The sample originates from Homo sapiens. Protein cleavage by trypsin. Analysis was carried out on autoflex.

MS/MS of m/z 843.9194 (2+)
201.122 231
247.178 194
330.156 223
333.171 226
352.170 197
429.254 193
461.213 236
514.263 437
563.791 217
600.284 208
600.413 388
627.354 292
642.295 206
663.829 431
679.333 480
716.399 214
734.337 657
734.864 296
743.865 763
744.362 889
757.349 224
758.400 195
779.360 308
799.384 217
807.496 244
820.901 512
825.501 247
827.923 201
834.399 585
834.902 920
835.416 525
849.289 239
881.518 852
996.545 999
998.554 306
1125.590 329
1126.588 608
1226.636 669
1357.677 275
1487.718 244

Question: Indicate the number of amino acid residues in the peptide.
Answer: 15 residues long.

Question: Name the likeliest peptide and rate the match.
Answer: TVEMTEN(+0.98)GSHQLIVK (secure)

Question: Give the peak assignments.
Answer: 201.122 [b2]; 461.213 [b4]; 600.413 [y5]; 679.333 [y12^2+]; 734.864 [y13-H2O^2+]; 743.865 [y13^2+]; 744.362 [y13^2+ isotope]; 835.416 [parent-NH3^2+]; 881.518 [y8]; 996.545 [y9]; 1125.590 [y10]; 1226.636 [y11]; 1357.677 [y12]

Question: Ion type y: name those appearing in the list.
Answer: y5, y8, y9, y10, y11, y12 and y13.

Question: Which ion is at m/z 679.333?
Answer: For m/z 679.333, the assignment is y12^2+: the last 12 residues (MTENGSHQLIVK), charge 2+.

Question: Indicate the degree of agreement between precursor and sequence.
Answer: Using the theoretical m/z of 843.9220, one obtains an error of -3.1 ppm.

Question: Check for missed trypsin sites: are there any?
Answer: Zero missed sites.